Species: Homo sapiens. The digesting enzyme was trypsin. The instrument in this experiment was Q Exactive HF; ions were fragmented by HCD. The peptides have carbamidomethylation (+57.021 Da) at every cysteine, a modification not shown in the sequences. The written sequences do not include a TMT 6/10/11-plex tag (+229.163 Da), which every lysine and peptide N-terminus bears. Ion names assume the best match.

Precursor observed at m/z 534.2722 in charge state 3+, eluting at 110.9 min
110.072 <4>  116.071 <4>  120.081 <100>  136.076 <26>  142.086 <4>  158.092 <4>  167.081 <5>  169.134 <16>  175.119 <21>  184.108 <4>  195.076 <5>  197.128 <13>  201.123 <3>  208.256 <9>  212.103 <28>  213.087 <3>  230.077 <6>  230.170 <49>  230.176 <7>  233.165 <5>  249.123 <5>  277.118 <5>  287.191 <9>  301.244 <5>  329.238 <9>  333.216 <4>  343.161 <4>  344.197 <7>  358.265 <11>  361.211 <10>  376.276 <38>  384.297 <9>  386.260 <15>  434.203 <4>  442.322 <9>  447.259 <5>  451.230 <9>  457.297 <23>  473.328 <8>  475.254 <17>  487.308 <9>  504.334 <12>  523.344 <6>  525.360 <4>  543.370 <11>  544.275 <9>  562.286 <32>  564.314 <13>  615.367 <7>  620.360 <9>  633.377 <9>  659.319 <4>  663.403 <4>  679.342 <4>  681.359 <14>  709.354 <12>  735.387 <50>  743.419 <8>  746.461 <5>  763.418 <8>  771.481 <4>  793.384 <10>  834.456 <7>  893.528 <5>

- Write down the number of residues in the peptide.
  A total of 11 residues.

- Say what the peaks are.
  175.119: y(1) +R, 451.230: y(3) +FE, 564.314: y(4) +I, 679.342: y(5) +D, 793.384: y(6) +N, 361.211: b(1) +M, 475.254: b(2) +N, 562.286: b(3) +S, 709.354: b(4) +F, 158.092: y(1)-NH3, 434.203: y(3)-NH3, 544.275: b(3)-H2O, 333.216: a(1), 447.259: a(2), 681.359: a(4), 343.161: internal NDI, 120.081: immonium F, 230.170: intact tag

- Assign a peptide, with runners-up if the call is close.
  MNSFVNDIFER
Probability correct: 99%
Other possibilities: nothing close